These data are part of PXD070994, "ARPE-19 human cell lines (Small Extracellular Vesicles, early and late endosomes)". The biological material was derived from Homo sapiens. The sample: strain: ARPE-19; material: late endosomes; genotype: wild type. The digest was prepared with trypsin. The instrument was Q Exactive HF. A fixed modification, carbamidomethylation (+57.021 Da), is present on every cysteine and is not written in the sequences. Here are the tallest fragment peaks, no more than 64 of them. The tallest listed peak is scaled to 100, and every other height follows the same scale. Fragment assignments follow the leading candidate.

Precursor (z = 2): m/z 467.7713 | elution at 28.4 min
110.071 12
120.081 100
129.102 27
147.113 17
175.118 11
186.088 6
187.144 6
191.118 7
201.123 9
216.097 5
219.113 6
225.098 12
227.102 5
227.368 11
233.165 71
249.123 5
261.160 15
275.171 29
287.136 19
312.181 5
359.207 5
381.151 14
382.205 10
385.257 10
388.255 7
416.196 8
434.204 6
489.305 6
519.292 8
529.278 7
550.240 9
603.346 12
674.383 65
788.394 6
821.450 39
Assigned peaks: y1 = 147.113; y2 = 275.171; y3 = 388.255; y4 = 489.305; y5 = 603.346; y6 = 674.383; y7 = 821.450; b2 = 261.160; y1-H2O = 129.102; b5-H2O = 529.278; a2 = 233.165; internal AN = 186.088; internal FA-CO = 191.118; internal NT = 216.097; internal FA = 219.113; internal ANT = 287.136; internal FANT = 434.204; imm F = 120.081
Plausible peptides:
  IFANTIQK (0.99)
Chemical formula: C43H71N11O12 | Calculated monoisotopic mass: 933.5284 Da | Intensity explained: 75% | Bonds covered: 7 of 7 | Order taken from the database: none